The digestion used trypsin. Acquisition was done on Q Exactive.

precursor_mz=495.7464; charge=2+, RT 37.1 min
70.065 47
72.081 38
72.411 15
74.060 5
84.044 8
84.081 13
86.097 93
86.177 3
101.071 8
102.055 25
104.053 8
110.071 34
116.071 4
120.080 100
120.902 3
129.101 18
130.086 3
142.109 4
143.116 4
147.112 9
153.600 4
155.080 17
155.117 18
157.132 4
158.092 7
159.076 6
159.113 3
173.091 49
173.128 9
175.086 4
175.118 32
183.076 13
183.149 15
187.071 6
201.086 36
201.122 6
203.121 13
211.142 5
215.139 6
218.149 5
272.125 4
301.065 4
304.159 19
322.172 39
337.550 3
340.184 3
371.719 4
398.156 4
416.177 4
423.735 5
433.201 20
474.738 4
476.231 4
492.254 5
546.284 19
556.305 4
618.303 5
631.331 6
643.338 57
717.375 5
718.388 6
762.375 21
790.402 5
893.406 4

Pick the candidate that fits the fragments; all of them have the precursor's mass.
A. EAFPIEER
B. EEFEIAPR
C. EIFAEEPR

(A)

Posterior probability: 0.99
Matched peaks:
| m/z | ion |
|---|---|
| 70.065 | immonium P |
| 84.044 | immonium E-18 |
| 86.097 | immonium L/I |
| 102.055 | a1 |
| 120.080 | immonium F |
| 158.092 | y1-17 |
| 173.091 | a2 |
| 175.118 | y1 |
| 183.076 | b2-18 |
| 183.149 | int. PI-28 |
| 201.086 | b2 |
| 211.142 | int. PI |
| 304.159 | y2 |
| 322.172 | y5^2 |
| 340.184 | int. PIE |
| 416.177 | y3-17 |
| 433.201 | y3 |
| 546.284 | y4 |
| 643.338 | y5 |
| 790.402 | y6 |